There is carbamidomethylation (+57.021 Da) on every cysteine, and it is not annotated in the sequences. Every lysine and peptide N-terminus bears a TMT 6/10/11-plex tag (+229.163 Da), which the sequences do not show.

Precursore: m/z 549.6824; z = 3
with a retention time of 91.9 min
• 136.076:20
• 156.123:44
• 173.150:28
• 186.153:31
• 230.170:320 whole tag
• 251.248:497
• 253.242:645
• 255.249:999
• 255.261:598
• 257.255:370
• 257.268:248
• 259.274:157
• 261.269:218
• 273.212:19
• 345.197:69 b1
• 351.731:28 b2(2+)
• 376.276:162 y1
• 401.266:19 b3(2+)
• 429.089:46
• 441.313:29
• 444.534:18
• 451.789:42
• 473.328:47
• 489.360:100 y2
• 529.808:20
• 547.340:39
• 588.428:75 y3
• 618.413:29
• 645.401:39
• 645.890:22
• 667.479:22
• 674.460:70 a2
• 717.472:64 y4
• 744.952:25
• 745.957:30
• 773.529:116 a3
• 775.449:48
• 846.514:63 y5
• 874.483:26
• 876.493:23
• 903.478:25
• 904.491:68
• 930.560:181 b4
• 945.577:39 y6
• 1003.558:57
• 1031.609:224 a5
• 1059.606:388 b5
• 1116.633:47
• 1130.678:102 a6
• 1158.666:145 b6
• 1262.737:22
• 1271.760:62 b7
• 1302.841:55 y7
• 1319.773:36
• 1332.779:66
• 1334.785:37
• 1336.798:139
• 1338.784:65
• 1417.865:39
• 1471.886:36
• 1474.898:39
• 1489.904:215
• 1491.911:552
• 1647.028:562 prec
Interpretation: DKVEEVLK
Reliability: confident
Modified residues: only the fixed ones
Elemental formula: C66[13C]12H134N13[15N]3O21
Precursor mass error: +1.9 ppm
Explained intensity: 33%
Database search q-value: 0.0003
Observed mass: 1646.025 Da
Order not shown by the fragments: none

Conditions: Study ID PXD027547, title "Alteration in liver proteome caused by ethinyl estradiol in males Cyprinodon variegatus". Organism of origin: Cyprinodon variegatus. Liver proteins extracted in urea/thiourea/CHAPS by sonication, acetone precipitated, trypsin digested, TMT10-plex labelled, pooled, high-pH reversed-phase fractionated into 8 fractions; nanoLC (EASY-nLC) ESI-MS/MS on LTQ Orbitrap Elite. Experimental condition: run type: fraction series; material: liver; sex: male; TMT mix: 5 ethinyl estradiol 100 ng/L pools and 5 solvent control (DMSO) pools; time: 7 days exposure. The proteins had been digested by trypsin. The instrument used was LTQ Orbitrap Elite.